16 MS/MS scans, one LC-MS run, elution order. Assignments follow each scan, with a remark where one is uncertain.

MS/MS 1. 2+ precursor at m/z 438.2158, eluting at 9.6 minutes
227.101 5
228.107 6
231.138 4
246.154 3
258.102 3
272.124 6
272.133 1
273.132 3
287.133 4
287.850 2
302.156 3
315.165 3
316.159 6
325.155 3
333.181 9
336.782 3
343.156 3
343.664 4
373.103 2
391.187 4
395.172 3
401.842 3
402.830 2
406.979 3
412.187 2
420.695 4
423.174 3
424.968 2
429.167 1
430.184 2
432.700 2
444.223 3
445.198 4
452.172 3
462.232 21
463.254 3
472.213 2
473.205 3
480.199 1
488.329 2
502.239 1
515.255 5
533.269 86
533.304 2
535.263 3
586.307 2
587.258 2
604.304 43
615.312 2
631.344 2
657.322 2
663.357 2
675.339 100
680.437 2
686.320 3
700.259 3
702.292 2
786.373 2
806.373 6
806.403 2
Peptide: AEAAAESAR (0.99)
Fragment assignments: 246.154 is y2; 272.124 is b3; 315.165 is a4; 316.159 is y3-NH3; 325.155 is b4-H2O; 343.156 is b4; 444.223 is y4-H2O; 445.198 is y4-NH3; 462.232 is y4; 515.255 is y5-H2O; 533.269 is y5; 604.304 is y6; 657.322 is y7-H2O; 675.339 is y7; 786.373 is y8-H2O

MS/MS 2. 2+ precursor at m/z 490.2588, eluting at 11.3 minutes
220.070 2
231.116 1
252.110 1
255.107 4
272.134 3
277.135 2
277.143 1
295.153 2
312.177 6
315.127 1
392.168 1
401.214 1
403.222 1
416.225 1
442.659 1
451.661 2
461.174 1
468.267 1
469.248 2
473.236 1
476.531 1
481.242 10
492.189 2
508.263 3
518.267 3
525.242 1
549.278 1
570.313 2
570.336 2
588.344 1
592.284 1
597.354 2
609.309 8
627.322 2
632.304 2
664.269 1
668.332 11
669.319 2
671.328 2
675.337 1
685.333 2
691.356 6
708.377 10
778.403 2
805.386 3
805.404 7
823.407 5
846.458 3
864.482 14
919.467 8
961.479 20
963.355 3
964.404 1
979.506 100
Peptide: DRVTVD(-18.01)HR (0.85)
Fragment assignments: 255.107 is b2-NH3; 272.134 is b2; 295.153 is y2-NH3; 312.177 is y2; 392.168 is y3-NH3; 481.242 is prec-H2O++; 508.263 is y4; 592.284 is y5-NH3; 609.309 is y5; 668.332 is b6; 691.356 is y6-NH3; 708.377 is y6; 805.404 is b7; 846.458 is y7-H2O; 864.482 is y7; 979.506 is prec

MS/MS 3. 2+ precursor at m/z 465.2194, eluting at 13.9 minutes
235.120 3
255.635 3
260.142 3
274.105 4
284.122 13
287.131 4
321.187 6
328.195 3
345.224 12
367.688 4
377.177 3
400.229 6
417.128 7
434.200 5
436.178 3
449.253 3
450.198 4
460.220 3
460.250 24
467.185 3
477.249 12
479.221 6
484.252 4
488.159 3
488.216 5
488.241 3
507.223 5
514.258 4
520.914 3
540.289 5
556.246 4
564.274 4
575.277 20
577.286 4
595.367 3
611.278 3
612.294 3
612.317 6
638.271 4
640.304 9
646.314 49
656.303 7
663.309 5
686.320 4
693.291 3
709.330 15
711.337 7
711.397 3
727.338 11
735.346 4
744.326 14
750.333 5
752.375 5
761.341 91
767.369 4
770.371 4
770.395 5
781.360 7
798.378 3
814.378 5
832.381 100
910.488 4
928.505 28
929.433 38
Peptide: PADADDVAR (0.99)
Fragment assignments: 284.122 is b3; 328.195 is y3-NH3; 345.224 is y3; 460.250 is y4; 575.277 is y5; 646.314 is y6; 761.341 is y7; 832.381 is y8; 929.433 is prec

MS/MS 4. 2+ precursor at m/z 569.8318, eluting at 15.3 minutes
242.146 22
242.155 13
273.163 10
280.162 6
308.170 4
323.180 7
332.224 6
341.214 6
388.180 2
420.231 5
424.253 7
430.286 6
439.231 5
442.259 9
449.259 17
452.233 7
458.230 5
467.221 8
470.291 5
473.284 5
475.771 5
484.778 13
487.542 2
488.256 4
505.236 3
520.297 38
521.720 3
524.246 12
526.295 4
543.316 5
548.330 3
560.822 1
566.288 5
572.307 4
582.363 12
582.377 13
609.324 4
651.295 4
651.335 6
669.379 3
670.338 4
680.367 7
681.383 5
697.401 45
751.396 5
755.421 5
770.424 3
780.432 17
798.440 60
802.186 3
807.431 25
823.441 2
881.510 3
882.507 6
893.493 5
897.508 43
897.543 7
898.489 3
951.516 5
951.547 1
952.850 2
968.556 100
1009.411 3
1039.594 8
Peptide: VAAVTDLHGKK (0.99)
Fragment assignments: 242.146 is b3; 308.170 is int(LHG); 323.180 is int(HGK); 332.224 is y3; 341.214 is b4; 424.253 is b5-H2O; 442.259 is b5; 449.259 is y8++; 467.221 is int(TDLH); 475.771 is y9-H2O++; 484.778 is y9++; 488.256 is b10-NH3++; 520.297 is y10++; 560.822 is prec-H2O++; 582.377 is y5; 680.367 is y6-NH3; 697.401 is y6; 780.432 is y7-H2O; 798.440 is y7; 807.431 is b8; 897.508 is y8; 951.516 is y9-NH3; 968.556 is y9; 1039.594 is y10

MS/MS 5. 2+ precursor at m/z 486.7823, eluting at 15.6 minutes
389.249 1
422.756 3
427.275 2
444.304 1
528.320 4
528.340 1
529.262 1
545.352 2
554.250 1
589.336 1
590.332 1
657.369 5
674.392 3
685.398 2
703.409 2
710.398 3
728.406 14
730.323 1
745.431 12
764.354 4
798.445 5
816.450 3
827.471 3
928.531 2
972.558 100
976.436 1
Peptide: GAVAETIRR (0.99)
Fragment assignments: 422.756 is y7++; 427.275 is y3-NH3; 444.304 is y3; 528.320 is y4-NH3; 529.262 is b6; 545.352 is y4; 657.369 is y5-NH3; 674.392 is y5; 728.406 is y6-NH3; 745.431 is y6; 798.445 is b8; 827.471 is y7-NH3; 972.558 is prec

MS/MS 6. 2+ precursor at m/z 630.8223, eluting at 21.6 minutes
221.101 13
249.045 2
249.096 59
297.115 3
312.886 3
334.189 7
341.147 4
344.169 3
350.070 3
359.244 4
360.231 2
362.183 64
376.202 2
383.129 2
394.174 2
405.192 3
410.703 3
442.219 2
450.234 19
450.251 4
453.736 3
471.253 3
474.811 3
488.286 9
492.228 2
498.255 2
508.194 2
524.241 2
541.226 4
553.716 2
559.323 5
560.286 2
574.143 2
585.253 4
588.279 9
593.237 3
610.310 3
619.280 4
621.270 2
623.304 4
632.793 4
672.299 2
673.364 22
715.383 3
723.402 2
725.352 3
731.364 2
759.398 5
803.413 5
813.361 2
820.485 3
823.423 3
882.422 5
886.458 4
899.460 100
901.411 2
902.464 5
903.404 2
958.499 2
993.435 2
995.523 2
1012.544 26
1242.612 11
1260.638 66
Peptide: (-18.01)-EHLPENAEIAR (0.70)
Fragment assignments: 221.101 is a2; 249.096 is b2; 334.189 is a3; 341.147 is int(PEN); 344.169 is b3-H2O; 359.244 is y3; 362.183 is b3; 450.234 is y8++; 471.253 is y4-NH3; 488.286 is y4; 541.226 is int(PENAE); 559.323 is y5; 560.286 is a5; 588.279 is b5; 673.364 is y6; 899.460 is y8; 995.523 is y9-NH3; 1012.544 is y9; 1260.638 is prec

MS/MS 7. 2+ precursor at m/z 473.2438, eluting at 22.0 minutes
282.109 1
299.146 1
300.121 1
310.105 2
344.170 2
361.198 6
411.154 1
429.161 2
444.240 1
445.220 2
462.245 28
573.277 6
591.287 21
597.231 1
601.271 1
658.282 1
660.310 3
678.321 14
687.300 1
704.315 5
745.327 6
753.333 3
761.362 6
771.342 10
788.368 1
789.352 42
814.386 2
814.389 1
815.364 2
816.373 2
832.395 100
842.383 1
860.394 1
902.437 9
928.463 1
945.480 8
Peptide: IAT(-18.01)SETWR (0.90)
Fragment assignments: 282.109 is int(T(-18.01)SE-H2O); 300.121 is int(T(-18.01)SE); 344.170 is y2-NH3; 361.198 is y2; 444.240 is y3-H2O; 445.220 is y3-NH3; 462.245 is y3; 573.277 is y4-H2O; 591.287 is y4; 660.310 is y5-H2O; 678.321 is y5; 761.362 is y6; 814.386 is y7-H2O; 815.364 is y7-NH3; 832.395 is y7; 945.480 is prec

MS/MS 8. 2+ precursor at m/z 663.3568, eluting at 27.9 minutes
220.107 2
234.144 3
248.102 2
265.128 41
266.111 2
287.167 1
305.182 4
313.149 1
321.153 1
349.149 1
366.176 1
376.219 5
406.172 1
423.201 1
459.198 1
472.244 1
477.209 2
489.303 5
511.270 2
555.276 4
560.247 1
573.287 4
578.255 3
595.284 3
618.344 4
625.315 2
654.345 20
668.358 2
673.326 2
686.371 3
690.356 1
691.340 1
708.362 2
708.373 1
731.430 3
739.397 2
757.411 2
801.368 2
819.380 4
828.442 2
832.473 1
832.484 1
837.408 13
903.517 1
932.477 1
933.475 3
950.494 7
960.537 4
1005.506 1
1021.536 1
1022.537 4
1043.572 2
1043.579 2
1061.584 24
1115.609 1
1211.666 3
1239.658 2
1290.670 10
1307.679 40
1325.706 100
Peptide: unknown

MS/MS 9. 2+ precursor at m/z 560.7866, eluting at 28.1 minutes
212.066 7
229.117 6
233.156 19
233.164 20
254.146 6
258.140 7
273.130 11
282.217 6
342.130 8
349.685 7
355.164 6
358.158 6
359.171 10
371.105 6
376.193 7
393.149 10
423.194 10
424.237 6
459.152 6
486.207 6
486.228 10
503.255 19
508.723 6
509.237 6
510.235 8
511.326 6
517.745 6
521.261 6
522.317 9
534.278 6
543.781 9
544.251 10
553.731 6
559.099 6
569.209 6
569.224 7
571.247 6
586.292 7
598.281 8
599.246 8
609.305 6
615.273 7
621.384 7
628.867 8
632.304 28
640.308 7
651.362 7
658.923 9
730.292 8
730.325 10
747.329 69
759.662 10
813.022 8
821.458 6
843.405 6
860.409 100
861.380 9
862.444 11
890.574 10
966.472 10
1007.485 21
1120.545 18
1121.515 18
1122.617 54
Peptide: LFLDENNQK (0.99)
Fragment assignments: 233.164 is a2; 258.140 is y2-NH3; 486.228 is y4-NH3; 503.255 is y4; 615.273 is y5-NH3; 632.304 is y5; 730.292 is y6-NH3; 747.329 is y6; 860.409 is y7; 1007.485 is y8

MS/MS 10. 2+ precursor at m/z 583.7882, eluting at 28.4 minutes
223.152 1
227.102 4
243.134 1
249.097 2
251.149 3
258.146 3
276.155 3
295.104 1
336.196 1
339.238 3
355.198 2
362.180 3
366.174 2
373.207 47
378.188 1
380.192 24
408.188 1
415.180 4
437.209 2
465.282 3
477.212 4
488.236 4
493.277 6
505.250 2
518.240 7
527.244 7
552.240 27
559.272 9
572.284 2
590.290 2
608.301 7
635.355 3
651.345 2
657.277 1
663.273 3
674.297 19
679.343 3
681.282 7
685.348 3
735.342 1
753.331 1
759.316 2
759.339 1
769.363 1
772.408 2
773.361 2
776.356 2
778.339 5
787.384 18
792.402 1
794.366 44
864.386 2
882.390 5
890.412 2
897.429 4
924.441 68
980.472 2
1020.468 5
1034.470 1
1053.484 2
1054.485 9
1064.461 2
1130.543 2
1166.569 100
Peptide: IEHLDADPEK (0.99)
Fragment assignments: 227.102 is int(PE); 243.134 is b2; 251.149 is int(HL); 258.146 is y2-H2O; 276.155 is y2; 355.198 is y3-H2O; 362.180 is b3-H2O; 373.207 is y3; 380.192 is b3; 415.180 is int(LDAD); 437.209 is b8-H2O++; 465.282 is a4; 488.236 is y4; 493.277 is b4; 518.240 is y9-H2O++; 527.244 is y9++; 559.272 is y5; 590.290 is b5-H2O; 608.301 is b5; 651.345 is a6; 657.277 is y6-NH3; 674.297 is y6; 679.343 is b6; 776.356 is b7-H2O; 787.384 is y7; 794.366 is b7; 924.441 is y8; 1020.468 is b9; 1053.484 is y9; 1166.569 is prec

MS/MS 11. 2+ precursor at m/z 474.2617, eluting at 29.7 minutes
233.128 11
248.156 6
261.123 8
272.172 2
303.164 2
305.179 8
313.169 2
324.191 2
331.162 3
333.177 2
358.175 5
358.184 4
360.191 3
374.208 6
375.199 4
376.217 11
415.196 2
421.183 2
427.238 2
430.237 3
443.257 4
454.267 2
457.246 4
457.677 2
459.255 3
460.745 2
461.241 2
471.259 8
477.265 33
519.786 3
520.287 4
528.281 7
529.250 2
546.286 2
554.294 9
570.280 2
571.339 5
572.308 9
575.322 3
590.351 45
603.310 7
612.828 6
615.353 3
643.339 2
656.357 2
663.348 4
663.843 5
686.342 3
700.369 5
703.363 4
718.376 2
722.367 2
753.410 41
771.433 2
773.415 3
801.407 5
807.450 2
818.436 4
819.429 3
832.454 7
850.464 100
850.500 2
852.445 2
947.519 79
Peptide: PPYITAGTK (0.99)
Fragment assignments: 233.128 is int(PY-CO); 248.156 is y2; 261.123 is int(PY); 305.179 is y3; 331.162 is int(TAGT); 358.175 is b3; 374.208 is int(PYI); 376.217 is y4; 459.255 is y5-H2O; 471.259 is b4; 477.265 is y5; 546.286 is int(PYITA); 554.294 is b5-H2O; 572.308 is b5; 590.351 is y6; 603.310 is int(PYITAG); 643.339 is b6; 700.369 is b7; 753.410 is y7; 773.415 is a8; 801.407 is b8; 832.454 is y8-H2O; 850.464 is y8; 947.519 is prec

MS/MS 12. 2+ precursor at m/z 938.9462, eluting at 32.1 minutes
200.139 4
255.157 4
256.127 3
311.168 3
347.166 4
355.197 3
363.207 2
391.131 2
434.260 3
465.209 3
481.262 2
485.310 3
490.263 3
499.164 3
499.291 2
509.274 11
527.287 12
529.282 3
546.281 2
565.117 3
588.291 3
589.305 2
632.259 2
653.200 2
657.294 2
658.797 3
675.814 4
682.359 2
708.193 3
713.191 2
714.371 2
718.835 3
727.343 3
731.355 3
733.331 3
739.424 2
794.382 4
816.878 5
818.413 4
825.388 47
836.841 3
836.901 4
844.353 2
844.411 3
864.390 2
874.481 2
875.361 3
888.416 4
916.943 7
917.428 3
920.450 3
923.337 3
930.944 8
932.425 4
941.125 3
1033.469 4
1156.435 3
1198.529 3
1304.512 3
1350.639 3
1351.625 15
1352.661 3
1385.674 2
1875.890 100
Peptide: unidentified

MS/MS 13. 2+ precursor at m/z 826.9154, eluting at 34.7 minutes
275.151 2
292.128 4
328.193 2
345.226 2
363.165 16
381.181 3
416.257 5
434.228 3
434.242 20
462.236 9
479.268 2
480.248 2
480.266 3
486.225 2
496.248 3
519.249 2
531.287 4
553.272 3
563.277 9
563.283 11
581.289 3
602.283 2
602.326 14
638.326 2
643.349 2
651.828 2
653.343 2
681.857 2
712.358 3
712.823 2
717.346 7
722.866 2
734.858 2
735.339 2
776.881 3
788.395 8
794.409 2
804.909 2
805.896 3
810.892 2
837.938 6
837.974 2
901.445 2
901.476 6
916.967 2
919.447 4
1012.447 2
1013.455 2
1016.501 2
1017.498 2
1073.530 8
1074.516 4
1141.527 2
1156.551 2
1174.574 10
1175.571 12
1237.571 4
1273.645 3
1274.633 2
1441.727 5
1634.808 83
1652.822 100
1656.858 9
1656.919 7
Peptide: QT(-18.01)PAVTGDLADADALGR (0.85)
Fragment assignments: 292.128 is b3-NH3; 328.193 is y3-NH3; 345.226 is y3; 363.165 is b4-NH3; 416.257 is y4; 462.236 is b5-NH3; 479.268 is b5; 531.287 is y5; 563.283 is b6-NH3; 602.326 is y6; 712.358 is y15-H2O++; 717.346 is y7; 735.339 is b8-NH3; 788.395 is y8; 901.476 is y9; 919.447 is b10-NH3; 1016.501 is y10; 1017.498 is y10 13C; 1073.530 is y11; 1156.551 is y12-H2O; 1174.574 is y12; 1175.571 is y12 13C; 1237.571 is b13; 1273.645 is y13; 1441.727 is y15; 1652.822 is prec

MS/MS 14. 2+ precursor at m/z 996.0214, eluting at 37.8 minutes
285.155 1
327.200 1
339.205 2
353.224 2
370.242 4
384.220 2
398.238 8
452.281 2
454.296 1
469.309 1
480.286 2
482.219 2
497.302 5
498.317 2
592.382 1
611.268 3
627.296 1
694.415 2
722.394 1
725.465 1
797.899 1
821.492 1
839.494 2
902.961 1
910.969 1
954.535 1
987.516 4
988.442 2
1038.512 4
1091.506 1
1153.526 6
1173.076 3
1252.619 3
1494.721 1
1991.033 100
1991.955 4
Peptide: LGNLVLEVN(+0.98)GLEKEYGDK (0.98)
Fragment assignments: 285.155 is b3; 327.200 is int(NLV); 370.242 is a4; 384.220 is int(GNLV); 398.238 is b4; 469.309 is a5; 480.286 is b5-NH3; 482.219 is y4; 497.302 is b5; 592.382 is b6-H2O; 611.268 is y5; 722.394 is b7-NH3; 821.492 is b8-NH3; 910.969 is y16++; 987.516 is prec-NH3++; 1038.512 is y9; 1153.526 is y10; 1252.619 is y11; 1494.721 is y13; 1991.033 is prec

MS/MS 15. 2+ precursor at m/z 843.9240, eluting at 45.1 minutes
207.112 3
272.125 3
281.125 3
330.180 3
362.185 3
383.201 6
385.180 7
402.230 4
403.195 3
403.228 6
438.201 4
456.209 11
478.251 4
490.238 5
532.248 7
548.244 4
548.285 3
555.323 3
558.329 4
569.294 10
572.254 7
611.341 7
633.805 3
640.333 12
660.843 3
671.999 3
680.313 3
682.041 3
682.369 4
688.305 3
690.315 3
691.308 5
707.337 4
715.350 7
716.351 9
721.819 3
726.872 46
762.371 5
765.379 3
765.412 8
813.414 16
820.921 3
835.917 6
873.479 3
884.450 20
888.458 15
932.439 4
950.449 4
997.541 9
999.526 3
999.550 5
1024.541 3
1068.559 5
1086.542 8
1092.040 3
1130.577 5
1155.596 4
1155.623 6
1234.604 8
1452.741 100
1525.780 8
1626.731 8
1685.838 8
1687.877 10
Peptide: YAPAESAIAMATSYLK (0.99)
Fragment assignments: 207.112 is a2; 385.180 is b4-H2O; 403.195 is b4; 456.209 is int(PAESA); 532.248 is b5; 569.294 is y11-H2O++; 611.341 is y5; 682.369 is y6; 690.315 is b7; 726.872 is y14++; 813.414 is y7; 884.450 is y8; 997.541 is y9; 1068.559 is y10; 1155.596 is y11; 1452.741 is y14

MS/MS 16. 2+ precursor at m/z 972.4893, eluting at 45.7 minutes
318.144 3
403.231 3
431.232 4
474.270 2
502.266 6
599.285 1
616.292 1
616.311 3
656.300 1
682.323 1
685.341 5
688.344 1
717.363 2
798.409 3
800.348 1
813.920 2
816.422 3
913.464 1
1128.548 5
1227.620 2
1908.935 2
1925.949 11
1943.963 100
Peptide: PGYIANTVGASIDHELMR (0.90)
Fragment assignments: 318.144 is b3; 431.232 is b4; 474.270 is a5; 502.266 is b5; 599.285 is b6-NH3; 616.311 is b6; 685.341 is y5; 717.363 is b7; 798.409 is b8-H2O; 813.920 is y15++; 816.422 is b8; 913.464 is y7; 1128.548 is y10; 1227.620 is y11; 1943.963 is prec

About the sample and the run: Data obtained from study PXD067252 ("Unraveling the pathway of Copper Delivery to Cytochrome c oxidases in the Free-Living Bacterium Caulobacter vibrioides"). The specimen is from Caulobacter vibrioides NA1000. Recorded for this sample: strain: NA1000; material: whole cells. Protease for the digest: trypsin. What were the spectra measured on? timsTOF Pro.